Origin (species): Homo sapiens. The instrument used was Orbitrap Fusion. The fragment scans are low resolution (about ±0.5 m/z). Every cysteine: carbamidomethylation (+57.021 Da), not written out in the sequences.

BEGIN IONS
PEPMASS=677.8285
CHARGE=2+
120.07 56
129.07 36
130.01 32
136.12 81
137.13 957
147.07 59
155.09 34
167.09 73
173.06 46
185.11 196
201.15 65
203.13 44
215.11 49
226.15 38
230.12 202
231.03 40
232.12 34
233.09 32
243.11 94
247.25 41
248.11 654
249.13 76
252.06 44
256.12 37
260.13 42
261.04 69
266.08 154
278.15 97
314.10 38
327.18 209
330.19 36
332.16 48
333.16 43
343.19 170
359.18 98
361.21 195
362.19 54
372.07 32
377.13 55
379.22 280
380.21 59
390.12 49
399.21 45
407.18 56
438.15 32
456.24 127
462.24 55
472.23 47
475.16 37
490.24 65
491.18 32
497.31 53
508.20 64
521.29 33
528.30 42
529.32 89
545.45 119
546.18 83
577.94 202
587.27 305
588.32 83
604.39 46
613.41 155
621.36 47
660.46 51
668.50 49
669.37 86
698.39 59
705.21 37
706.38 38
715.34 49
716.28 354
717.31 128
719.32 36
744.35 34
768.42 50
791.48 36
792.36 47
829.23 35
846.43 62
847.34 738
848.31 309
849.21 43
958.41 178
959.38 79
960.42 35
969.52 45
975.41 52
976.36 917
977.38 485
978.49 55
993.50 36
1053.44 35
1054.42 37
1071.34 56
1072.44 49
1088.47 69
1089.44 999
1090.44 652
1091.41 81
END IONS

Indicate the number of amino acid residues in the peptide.
A total of 11 residues.

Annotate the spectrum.
185.11: y1 +R[Label:13C(6)15N(4)], 256.12: y2 +A, 327.18: y3 +A, 456.24: y4 +E, 587.27: y5 +M, 716.28: y6 +E, 847.34: y7 +M, 976.36: y8 +E, 1089.44: y9 +L, 545.45: y9^2+, 613.41: y10^2+ +K[Label:13C(6)15N(2)], 266.08: b2 +EK[Label:13C(6)15N(2)], 379.22: b3 +L, 508.20: b4 +E, 768.42: b6 +ME, 167.09: y1-18, 958.41: y8-18, 248.11: b2-18, 361.21: b3-18, 490.24: b4-18, 621.36: b5-18, 380.21: b3 M+1, 588.32: y5 M+1, 717.31: y6 M+1, 848.31: y7 M+1, 977.38: y8 M+1, 1090.44: y9 M+1

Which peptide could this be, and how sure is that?
EK[Label:13C(6)15N(2)]LEMEMEAAR[Label:13C(6)15N(4)] (very high)

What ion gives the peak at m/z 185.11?
Identity of m/z 185.11: y1 - the last residue (R), charge 1+.

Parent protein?
Non-POU domain-containing octamer-binding protein (NONO, Q15233), residues 294 to 304.

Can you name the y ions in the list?
y1, y2, y3, y4, y5, y6, y7, y8, y9 and y10.

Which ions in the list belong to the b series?
b2, b3, b4 and b6.